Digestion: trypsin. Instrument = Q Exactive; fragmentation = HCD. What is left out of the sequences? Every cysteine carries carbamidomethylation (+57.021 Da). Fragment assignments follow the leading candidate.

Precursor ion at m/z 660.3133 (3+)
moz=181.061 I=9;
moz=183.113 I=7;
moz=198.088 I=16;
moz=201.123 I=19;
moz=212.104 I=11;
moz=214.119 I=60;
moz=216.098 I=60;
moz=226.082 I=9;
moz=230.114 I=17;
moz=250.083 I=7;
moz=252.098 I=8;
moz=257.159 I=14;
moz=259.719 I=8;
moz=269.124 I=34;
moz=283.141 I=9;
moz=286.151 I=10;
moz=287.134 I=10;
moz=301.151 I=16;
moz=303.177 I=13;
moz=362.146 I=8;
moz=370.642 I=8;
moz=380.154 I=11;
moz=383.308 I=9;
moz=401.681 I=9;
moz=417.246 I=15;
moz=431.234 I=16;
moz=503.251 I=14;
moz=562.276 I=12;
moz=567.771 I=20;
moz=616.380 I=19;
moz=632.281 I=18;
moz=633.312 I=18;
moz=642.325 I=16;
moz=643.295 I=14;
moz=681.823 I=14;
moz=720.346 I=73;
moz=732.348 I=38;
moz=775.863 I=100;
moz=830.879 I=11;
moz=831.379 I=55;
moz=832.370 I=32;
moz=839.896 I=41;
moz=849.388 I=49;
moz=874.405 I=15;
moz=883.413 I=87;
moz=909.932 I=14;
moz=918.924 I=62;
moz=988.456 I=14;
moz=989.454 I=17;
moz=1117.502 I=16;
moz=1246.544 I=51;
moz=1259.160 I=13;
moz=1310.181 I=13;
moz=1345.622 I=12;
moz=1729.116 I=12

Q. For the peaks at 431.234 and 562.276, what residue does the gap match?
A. The step is 131.042; methionine (M) has residue mass 131.040 and matches it.

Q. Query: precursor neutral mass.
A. 1977.918 Da, i.e. (m/z − 1.00728) × 3.

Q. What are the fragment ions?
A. [(303.177, "y(2) +QR"), (431.234, "y(3) +Q"), (562.276, "y(4) +M"), (633.312, "y(5) +A"), (720.346, "y(6) +S"), (849.388, "y(7) +E"), (503.251, "y(8) 2+ +R"), (567.771, "y(9) 2+ +E"), (632.281, "y(10) 2+ +E"), (681.823, "y(11) 2+ +V"), (732.348, "y(12) 2+ +T"), (775.863, "y(13) 2+ +S"), (839.896, "y(14) 2+ +Q"), (883.413, "y(15) 2+ +S"), (918.924, "y(16) 2+ +A"), (214.119, "b(3) +AAA"), (301.151, "b(4) +S"), (286.151, "y(2)-NH3"), (831.379, "y(7)-H2O"), (832.370, "y(7)-NH3"), (988.456, "y(8)-NH3"), (1117.502, "y(9)-NH3"), (1246.544, "y(10)-NH3"), (1345.622, "y(11)-NH3"), (830.879, "y(14)-H2O 2+"), (874.405, "y(15)-H2O 2+"), (909.932, "y(16)-H2O 2+"), (283.141, "b(4)-H2O"), (183.113, "int. TV-H2O"), (198.088, "int. SQ-H2O"), (201.123, "int. TV"), (212.104, "int. AAS-H2O"), (216.098, "int. SQ"), (230.114, "int. AAS"), (269.124, "int. ASQ-H2O"), (287.134, "int. ASQ")]

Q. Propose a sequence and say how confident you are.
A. AAASQSTVEERESAMQQR
Conf.: confident, 99%

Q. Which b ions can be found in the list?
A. b3 and b4.

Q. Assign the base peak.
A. The m/z 775.863 peak is y(13) 2+, meaning the last 13 residues (STVEERESAMQQR), charge 2+.

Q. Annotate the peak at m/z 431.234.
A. That's y(3) at m/z 431.234, in other words the last 3 residues (QQR), charge 1+.

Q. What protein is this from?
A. Uncharacterized protein (LMXM_31_2220, E9B303), residues 550 to 567.